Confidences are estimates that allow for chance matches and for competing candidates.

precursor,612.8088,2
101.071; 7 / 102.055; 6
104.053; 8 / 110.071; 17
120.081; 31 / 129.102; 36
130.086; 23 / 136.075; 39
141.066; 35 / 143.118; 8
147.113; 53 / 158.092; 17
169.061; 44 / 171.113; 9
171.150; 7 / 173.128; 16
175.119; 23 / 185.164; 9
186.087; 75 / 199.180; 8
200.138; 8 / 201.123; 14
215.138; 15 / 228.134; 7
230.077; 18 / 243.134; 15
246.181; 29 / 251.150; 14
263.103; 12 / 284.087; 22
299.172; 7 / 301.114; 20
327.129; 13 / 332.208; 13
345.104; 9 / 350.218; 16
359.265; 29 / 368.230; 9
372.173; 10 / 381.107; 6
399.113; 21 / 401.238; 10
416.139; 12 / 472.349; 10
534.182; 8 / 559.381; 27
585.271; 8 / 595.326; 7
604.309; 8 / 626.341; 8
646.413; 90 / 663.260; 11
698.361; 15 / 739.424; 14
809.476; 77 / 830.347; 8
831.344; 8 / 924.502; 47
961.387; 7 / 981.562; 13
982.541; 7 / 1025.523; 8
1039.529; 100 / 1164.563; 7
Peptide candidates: {"ANDDYSSILVK": 0.99}
Error: -0.3 ppm | Share of listed intensity explained: 65% | Measured neutral mass: 1223.603 Da
Labelled peaks: 1039.529 y9, 646.413 y6, 809.476 y7, 186.087 b2, 147.113 y1, 924.502 y8, 169.061 b2-NH3, 136.075 Y immonium, 129.102 y1-H2O, 246.181 y2, 359.265 y3, 559.381 y5, 130.086 y1-NH3, 284.087 b3-NH3, 399.113 b4-NH3, 301.114 b3, 230.077 internal-ND, 158.092 a2, 173.128 internal-SI-CO, 201.123 internal-SI, 416.139 b4, 472.349 y4, 401.238 internal-SSIL, 345.104 internal-NDD

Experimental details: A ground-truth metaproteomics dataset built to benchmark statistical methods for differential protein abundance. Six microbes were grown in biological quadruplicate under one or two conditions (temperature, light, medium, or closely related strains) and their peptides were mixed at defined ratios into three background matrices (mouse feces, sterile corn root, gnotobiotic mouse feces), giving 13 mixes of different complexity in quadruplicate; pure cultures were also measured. Enzyme used for proteolysis: trypsin. Which instrument and fragmentation? Orbitrap Exploris 480 and HCD.